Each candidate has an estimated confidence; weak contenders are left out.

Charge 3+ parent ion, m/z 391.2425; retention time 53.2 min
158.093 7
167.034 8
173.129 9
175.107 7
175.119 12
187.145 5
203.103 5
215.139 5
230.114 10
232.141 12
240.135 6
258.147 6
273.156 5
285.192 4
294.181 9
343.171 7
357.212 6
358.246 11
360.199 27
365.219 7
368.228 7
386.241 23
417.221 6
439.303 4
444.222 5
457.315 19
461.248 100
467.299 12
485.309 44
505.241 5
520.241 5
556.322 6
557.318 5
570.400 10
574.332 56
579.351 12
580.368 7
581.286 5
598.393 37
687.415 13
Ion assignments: {"y1 +R": 175.119, "y2 +G": 232.141, "y3 +Q": 360.199, "y4 +T": 461.248, "y5 +L": 574.332, "y6 +I": 687.415, "b5": 485.309, "b6 +I": 598.393, "y1-NH3": 158.093, "y3-NH3": 343.171, "y4-NH3": 444.222, "y5-H2O": 556.322, "b5-H2O": 467.299, "a5": 457.315, "a6": 570.400, "int LT-CO": 187.145, "int LT": 215.139, "int TQ": 230.114, "int ISG-H2O": 240.135, "int ISG": 258.147, "int VISG": 357.212}
ID: KVISGILTQGR
Chance of being right: 99%
PTMs: none | Calculated monoisotopic mass: 1170.7085 Da | Cleavages seen: 6 of 10 | Measured neutral mass: 1170.706 Da | Residues the ladder does not order: K1-G5

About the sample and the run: Digested with trypsin. For these measurements the instrument was Q Exactive.